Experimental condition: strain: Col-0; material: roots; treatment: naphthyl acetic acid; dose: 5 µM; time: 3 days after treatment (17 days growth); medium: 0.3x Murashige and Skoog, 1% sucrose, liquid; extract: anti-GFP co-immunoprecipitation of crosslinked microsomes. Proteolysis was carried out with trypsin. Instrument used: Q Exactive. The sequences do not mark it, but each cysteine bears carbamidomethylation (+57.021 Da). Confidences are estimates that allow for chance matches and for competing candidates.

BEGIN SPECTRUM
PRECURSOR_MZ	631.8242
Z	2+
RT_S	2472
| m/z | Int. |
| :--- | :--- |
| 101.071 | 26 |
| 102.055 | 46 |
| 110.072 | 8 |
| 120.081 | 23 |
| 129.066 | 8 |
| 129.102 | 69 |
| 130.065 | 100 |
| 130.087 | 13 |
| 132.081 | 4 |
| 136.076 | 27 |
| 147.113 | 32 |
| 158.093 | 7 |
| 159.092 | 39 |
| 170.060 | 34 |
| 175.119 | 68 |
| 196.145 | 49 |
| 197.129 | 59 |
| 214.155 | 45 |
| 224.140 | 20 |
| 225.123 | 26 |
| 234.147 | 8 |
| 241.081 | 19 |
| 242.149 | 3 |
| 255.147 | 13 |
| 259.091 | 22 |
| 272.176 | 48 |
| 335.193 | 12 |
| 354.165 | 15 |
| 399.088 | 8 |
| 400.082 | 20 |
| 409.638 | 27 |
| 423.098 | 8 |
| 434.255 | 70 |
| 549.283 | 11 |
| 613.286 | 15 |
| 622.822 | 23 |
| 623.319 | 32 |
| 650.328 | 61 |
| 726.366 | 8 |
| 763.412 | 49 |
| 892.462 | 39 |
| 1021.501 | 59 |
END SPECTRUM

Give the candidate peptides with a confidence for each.
QLEELTDKMR
Confidence: 99%
Not ruled out: -

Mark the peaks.
a1 101.071, Imm-E 102.055, y1-NH3 158.093, y1 175.119, a2 214.155, b2-H2O 224.140, b2-NH3 225.123, internal EE-H2O 241.081, b2 242.149, internal EE 259.091, b3-NH3 354.165, y3 434.255, y4 549.283, prec-H2O 2+ 622.822, prec-NH3 2+ 623.319, y5 650.328, y6 763.412, y7 892.462, y8 1021.501

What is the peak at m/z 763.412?
m/z 763.412 is assigned as y6, that is, the last 6 residues (LTDKMR), charge 1+.

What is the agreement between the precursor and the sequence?
Error in ppm: +0.2 (calculated m/z 631.8241).